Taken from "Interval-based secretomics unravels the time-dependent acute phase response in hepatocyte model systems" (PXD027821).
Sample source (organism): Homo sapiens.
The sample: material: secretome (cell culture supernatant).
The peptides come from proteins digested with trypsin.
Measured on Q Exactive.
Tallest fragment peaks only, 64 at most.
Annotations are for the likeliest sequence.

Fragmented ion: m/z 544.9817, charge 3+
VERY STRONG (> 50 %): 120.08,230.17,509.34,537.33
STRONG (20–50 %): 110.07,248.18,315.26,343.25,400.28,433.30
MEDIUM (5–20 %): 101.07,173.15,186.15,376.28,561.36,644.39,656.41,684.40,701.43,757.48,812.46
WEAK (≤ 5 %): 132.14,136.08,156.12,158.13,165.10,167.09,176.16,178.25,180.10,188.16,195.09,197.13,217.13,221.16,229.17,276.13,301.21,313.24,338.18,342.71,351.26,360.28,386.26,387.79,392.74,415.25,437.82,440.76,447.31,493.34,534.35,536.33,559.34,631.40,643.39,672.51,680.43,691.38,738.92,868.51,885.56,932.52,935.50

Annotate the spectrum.
376.28 y1 +K(tmt), 433.30 y2 +G, 561.36 y3 +Q, 343.25 b1 +(tmt)-I, 400.28 b2 +G, 537.33 b3 +H, 684.40 b4 +F, 342.71 b4^2, 812.46 b5 +Q, 644.39 y4-CH4SO, 757.48 y5-CH4SO, 315.26 a1, 509.34 a3, 656.41 a4, 167.09 internal GH-CO, 195.09 internal GH, 276.13 internal FQ, 101.07 immonium Q, 110.07 immonium H, 120.08 immonium F, 230.17 intact tag

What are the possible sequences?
{"(tmt)-IGHFQLM(ox)QGK(tmt)": "99%"}

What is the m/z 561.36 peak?
For m/z 561.36, the assignment is y3: the last 3 residues (QGK), charge 1+.

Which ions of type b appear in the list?
b1, b2, b3, b4 and b5.